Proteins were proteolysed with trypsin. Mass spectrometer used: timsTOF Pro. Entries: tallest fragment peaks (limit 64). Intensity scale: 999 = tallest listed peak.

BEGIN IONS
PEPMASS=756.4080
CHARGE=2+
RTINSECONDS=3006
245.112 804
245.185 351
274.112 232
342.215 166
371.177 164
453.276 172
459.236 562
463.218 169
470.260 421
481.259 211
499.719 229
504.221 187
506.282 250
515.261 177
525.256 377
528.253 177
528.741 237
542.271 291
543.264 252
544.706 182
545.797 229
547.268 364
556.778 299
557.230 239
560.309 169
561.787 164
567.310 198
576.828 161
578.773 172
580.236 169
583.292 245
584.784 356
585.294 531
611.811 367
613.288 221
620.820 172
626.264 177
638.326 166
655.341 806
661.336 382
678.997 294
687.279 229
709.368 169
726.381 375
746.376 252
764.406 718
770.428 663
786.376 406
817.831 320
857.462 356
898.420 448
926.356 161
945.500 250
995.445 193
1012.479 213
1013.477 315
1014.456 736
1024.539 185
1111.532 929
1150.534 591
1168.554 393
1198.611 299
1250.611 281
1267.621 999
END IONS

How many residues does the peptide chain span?
Number of residues: 15.

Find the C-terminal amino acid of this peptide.
Leucine or isoleucine (L/I)

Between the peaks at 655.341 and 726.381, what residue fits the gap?
Peak-to-peak difference 71.040; matches alanine (A), residue mass 71.037.

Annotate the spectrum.
1267.621 -> b13, 1111.532 -> b11, 655.341 -> b6, 1150.534 -> b12-H2O, 898.420 -> b9, 470.260 -> b4, 1168.554 -> b12, 726.381 -> b7, 857.462 -> y9, 245.185 -> y2, 1250.611 -> b13-NH3, 1012.479 -> b10, 995.445 -> b10-NH3, 1024.539 -> y11-H2O

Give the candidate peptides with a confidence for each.
1) LLDQGQAGDNVGVLL (99%)

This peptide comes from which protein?
Elongation factor Tu (tufA, Q99QM0), residues 267 to 281.

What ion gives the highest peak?
That's b13 at m/z 1267.621, in other words the first 13 residues (LLDQGQAGDNVGV), charge 1+.